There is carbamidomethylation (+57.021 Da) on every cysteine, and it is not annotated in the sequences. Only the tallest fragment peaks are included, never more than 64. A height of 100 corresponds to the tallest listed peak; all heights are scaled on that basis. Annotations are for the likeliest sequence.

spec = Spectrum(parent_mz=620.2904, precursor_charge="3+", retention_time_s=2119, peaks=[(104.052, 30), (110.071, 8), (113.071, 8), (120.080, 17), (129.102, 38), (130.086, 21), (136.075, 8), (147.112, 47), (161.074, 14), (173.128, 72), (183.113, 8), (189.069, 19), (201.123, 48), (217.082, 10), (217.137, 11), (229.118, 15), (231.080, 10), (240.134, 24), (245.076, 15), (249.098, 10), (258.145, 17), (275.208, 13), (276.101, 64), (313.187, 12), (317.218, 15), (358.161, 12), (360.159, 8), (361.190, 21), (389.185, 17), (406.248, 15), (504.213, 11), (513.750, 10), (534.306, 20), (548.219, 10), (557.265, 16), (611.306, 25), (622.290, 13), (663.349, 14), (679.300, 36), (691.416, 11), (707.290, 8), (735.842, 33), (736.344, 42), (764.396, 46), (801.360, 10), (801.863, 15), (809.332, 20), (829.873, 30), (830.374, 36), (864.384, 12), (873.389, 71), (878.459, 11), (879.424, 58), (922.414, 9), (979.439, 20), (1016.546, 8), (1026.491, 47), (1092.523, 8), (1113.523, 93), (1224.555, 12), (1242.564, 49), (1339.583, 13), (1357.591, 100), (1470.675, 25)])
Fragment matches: y(1) at 147.11, y(2) at 275.21, y(3) at 406.25, y(4) at 534.31, y(5) at 663.35, y(6) at 764.40, y(7) at 879.42, y(8) at 1026.49, y(8)^2 at 513.75, y(9) at 1113.52, y(9)^2 at 557.27, y(10) at 1242.56, y(11) at 1357.59, y(11)^2 at 679.30, y(12) at 1470.68, y(12)^2 at 735.84, y(13)^2 at 801.36, y(14)^2 at 829.87, y(15)^2 at 873.39, b(2) at 201.12, b(3) at 258.15, b(4) at 389.19, y(1)-H2O at 129.10, y(1)-NH3 at 130.09, y(10)-H2O at 1224.56, y(11)-H2O at 1339.58, y(15)-H2O^2 at 864.38, b(2)-H2O at 183.11, b(3)-H2O at 240.13, a(2) at 173.13, a(4) at 361.19, int. GM-CO at 161.07, int. GM at 189.07, int. ES at 217.08, int. ID at 229.12, int. DE at 245.08, int. SGM at 276.10, int. IDE at 358.16, int. MID at 360.16, imm M at 104.05, imm F at 120.08, y(12)^2+i at 736.34, y(13)^2+i at 801.86, y(14)^2+i at 830.37
Best hit: ISGMIDESFDTEQMKK (prob. 0.99)
Formula: C78H127N19O29S2
Bonds covered: 15 of 15
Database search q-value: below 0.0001
Observed mass: 1857.849 Da
Residues the ladder does not order: none

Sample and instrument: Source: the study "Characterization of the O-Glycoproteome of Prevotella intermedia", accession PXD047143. Sampled organism(s): Prevotella intermedia ATCC 25611 = DSM 20706. The sample: strain: ATCC 25611. enzyme=trypsin. Measurements were performed with Orbitrap Fusion Lumos as the instrument.